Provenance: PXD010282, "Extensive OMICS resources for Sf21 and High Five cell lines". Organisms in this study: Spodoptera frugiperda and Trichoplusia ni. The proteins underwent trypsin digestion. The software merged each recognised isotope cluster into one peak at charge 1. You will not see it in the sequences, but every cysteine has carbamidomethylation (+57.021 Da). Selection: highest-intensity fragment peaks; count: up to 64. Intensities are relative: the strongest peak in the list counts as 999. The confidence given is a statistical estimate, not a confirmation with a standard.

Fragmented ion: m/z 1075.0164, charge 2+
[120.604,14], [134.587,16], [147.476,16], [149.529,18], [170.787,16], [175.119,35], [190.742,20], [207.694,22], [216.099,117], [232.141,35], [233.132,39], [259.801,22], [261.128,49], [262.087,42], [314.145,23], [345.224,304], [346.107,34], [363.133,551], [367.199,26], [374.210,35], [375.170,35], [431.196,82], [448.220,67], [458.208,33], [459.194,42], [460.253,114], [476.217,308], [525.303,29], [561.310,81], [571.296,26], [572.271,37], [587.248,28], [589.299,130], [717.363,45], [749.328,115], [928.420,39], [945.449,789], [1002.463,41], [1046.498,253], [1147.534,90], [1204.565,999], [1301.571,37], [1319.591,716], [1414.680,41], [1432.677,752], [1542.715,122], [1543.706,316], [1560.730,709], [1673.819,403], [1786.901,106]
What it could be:
  TNM(+15.99)LLQLDGTTPVCEDIGR, firm
Calculated mass: 2148.0191 Da | Error: -0.4 ppm | Bond coverage: 15 of 18
Peak identities:
- y1, 175.119
- b2, 216.099
- y2, 232.141
- int. M(+15.99)L-CO, 233.132
- int. M(+15.99)L, 261.128
- int. NM(+15.99), 262.087
- y3, 345.224
- b3-NH3, 346.107
- b3, 363.133
- int. M(+15.99)LL, 374.210
- int. NM(+15.99)L, 375.170
- a4, 448.220
- b4-H2O, 458.208
- b4-NH3, 459.194
- y4, 460.253
- b4, 476.217
- b5-CH4SO, 525.303
- a5, 561.310
- b5-H2O, 571.296
- b5-NH3, 572.271
- b5, 589.299
- b6, 717.363
- y6, 749.328
- y8-NH3, 928.420
- y8, 945.449
- y9, 1046.498
- y10, 1147.534
- y12-H2O, 1301.571
- y12, 1319.591
- y13-H2O, 1414.680
- y13, 1432.677
- b14-H2O, 1542.715
- b14-NH3, 1543.706
- b14, 1560.730
- y15, 1673.819
- y16, 1786.901